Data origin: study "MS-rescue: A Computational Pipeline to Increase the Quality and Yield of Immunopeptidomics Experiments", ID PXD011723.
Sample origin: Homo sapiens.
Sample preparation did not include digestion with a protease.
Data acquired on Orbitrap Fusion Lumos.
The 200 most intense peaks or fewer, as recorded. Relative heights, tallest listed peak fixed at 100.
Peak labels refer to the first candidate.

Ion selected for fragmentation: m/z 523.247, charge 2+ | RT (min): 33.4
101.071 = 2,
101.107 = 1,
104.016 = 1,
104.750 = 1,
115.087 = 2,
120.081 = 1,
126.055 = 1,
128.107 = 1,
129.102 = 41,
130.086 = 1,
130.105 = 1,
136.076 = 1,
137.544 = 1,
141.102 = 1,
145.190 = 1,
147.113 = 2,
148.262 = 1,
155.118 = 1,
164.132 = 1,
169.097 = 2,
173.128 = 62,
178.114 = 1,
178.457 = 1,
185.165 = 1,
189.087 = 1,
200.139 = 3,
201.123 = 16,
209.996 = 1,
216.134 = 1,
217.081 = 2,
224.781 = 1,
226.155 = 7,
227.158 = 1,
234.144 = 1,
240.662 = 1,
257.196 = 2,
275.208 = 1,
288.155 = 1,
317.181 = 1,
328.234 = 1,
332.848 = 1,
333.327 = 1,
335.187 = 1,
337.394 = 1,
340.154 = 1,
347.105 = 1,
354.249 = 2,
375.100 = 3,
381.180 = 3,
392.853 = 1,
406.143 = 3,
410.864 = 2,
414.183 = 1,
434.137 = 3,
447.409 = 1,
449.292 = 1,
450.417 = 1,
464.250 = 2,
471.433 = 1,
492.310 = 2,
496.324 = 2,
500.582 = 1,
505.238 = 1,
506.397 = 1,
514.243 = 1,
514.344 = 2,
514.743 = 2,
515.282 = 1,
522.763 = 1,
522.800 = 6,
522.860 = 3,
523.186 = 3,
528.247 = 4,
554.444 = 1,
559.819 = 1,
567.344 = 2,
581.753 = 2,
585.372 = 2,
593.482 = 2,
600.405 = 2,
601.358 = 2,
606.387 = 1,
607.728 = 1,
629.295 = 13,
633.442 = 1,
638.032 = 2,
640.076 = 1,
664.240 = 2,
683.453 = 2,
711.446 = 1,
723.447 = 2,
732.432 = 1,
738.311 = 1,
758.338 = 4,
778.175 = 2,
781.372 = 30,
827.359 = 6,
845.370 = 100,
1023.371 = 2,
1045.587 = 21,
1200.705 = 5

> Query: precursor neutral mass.
1044.479 Da, from (m/z − 1.00728) × 2.

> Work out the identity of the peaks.
147.113  y1 +K
234.144  y2 +S
381.180  y3 +M[+15.9949]
528.247  y4 +F
629.295  y5 +T
758.338  y6 +E
845.370  y7 +S
201.123  b2 +TV
288.155  b3 +S
129.102  y1-H2O
130.086  y1-NH3
216.134  y2-H2O
317.181  y3-CH4SO
464.250  y4-CH4SO
781.372  y7-CH4SO
827.359  y7-H2O
414.183  y7-H2O²⁺
173.128  a2
514.243  p-H2O²⁺
189.087  internal SE-CO
217.081  internal SE
101.107  immonium K
120.081  immonium F
130.105  y1-H2O M+1

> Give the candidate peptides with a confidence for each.
TVSETFM[+15.9949]SK (firm)

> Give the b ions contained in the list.
b2 and b3.

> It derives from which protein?
SLIT-ROBO Rho GTPase-activating protein 2 (SRGAP2, O75044), residues 425 to 433; it is shared, with other genes numbering 2.